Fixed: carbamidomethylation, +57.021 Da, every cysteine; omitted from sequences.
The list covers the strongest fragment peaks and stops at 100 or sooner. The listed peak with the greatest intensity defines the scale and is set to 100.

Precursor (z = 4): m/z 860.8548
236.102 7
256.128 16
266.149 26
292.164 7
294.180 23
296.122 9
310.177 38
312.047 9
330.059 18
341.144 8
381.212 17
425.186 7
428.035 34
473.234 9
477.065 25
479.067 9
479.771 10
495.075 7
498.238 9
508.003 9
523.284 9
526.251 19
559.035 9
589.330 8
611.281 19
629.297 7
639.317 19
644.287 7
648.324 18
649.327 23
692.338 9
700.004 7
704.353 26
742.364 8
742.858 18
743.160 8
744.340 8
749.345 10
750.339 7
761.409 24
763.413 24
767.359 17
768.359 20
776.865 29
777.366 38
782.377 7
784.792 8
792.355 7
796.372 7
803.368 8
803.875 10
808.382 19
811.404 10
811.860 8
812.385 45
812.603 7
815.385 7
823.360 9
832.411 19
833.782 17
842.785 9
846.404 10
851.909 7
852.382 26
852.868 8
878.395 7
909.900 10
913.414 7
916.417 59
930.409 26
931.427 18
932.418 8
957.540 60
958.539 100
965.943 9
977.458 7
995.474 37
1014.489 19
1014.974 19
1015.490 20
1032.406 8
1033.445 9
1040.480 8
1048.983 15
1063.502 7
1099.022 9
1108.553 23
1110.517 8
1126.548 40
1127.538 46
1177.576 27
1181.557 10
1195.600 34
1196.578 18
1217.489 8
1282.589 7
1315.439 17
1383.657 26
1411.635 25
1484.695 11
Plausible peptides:
1. SEKQS[Phospho]S[Phospho]PDQVS[Phospho]PVSEMTSTSLYQDKQEGK (70%)
2. S[Phospho]EKQSS[Phospho]PDQVS[Phospho]PVSEMTSTSLYQDKQEGK (5%)
Peak assignments under the best match: 341.14 = internal PDQ | 473.23 = b4 | 498.24 = y8 2+ | 589.33 = y5 | 611.28 = y16 3+ | 692.34 = y12 2+ | 704.35 = y6 | 742.86 = y13 2+ | 808.38 = y14 2+ | 815.39 = y7-NH3 | 832.41 = y7 | 916.42 = y16 2+ | 965.94 = y17 2+ | 977.46 = y8-H2O | 995.47 = y8 | 1014.49 = y18 2+ | 1048.98 = y19-H3PO4 2+ | 1108.55 = y9 | 1177.58 = y10-H2O | 1195.60 = y10 | 1315.44 = b11-H3PO4 | 1383.66 = y12 | 1484.70 = y13

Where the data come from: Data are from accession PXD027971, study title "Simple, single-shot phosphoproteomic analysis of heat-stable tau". Organisms in this study: Macaca mulatta and Rattus norvegicus. Protease for the digest: trypsin. MS used: Q Exactive.